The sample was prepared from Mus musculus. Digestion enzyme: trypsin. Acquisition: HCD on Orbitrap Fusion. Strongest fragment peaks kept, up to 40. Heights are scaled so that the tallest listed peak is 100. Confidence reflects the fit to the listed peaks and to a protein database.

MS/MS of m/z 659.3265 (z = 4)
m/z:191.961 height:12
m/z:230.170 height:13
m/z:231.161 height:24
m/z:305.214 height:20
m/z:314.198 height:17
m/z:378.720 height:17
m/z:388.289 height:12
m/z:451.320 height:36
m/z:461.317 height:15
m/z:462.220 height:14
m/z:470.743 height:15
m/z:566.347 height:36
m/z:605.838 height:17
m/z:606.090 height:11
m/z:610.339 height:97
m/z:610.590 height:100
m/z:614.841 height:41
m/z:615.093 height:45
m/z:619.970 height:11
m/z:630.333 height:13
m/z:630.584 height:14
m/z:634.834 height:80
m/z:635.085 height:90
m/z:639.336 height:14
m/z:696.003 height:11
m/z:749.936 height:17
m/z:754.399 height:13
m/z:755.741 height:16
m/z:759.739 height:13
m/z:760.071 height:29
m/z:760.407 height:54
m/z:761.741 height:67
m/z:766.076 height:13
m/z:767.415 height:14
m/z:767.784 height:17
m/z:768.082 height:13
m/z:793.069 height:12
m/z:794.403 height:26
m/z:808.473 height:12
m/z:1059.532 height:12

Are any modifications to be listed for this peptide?
Yes, as follows: a TMTpro tag on the N-terminus, phosphorylation on S3, phosphorylation on S5, a TMTpro tag on K7 and a TMTpro tag on K13.

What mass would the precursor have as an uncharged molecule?
Evaluating 4 × (m/z − 1.00728) gives 2633.277 Da.

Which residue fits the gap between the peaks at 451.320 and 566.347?
Gap of 115.027 observed, consistent with residue mass 115.027 for aspartate (D).

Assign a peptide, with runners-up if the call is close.
1. [+304.2071]-RPS[+79.9663]ES[+79.9663]DK[+304.2071]EEELDK[+304.2071] 99%

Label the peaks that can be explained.
- 231.16: b1++
- 305.21: whole tag
- 314.20: b3-H3PO4++
- 378.72: b4-H3PO4++
- 451.32: y1
- 461.32: b1
- 462.22: b5-H3PO4++
- 566.35: y2
- 634.83: parent-H3PO4++++
- 635.09: parent-H3PO4++++ M+1
- 749.94: y7++
- 808.47: y4

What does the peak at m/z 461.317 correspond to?
The peak at m/z 461.317 is b1: the first residue (R), charge 1+.

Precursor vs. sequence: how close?
The mass error is -1.5 ppm, as the calculated m/z is 659.3275.